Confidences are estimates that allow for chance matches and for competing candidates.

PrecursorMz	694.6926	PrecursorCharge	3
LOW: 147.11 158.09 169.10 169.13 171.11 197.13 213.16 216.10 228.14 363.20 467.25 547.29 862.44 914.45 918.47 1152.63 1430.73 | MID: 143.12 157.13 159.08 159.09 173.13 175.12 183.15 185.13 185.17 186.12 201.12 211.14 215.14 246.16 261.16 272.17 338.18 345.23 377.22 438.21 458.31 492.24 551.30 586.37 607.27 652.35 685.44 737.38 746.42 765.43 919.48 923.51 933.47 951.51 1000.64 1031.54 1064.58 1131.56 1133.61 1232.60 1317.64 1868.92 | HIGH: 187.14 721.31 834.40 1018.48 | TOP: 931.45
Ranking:
* TLTQAHLWLSPLNDDTTR, probability 99%
Modified residues: none
Calculated mass: 2081.0542 Da
Matched intensity: 70%
Backbone bonds with an ion: 12 of 17
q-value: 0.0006
Protein match: Cell division protein ZapE (zapE, A0A7H8UDP4)
Position in protein: 217-234
Observed mass: 2081.056 Da
Annotated peaks:
175.12 y1
377.22 y3
492.24 y4
607.27 y5
721.31 y6
834.40 y7
931.45 y8
1018.48 y9
1131.56 y10
1317.64 y11
1430.73 y12
215.14 b2
652.35 b6
765.43 b7
951.51 b8
1064.58 b9
158.09 y1-NH3
197.13 b2-H2O
467.25 b8-H2O 2+
1133.61 b10-H2O
187.14 a2
923.51 a8
173.13 internal-LS-CO
183.15 internal-PL-CO
201.12 internal-LS
211.14 internal-PL
228.14 internal-LN
438.21 internal-TQAH
159.09 immonium W

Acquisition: The specimen is from Enterobacter cloacae. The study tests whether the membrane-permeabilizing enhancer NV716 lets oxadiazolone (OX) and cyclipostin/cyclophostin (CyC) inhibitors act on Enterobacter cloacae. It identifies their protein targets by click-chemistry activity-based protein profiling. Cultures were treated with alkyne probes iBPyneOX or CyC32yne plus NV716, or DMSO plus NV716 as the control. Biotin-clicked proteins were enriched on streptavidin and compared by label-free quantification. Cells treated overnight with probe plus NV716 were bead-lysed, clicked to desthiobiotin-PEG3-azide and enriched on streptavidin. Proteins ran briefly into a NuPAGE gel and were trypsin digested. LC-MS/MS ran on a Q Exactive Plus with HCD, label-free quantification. Sample details: strain: ATCC 23355; material: cell lysate; extract: streptavidin enrichment of click-labelled proteins. Digestion of the proteins employed trypsin. These spectra were measured on Q Exactive Plus. Fragment peaks have been charge-reduced to 1+ wherever their charge could be determined.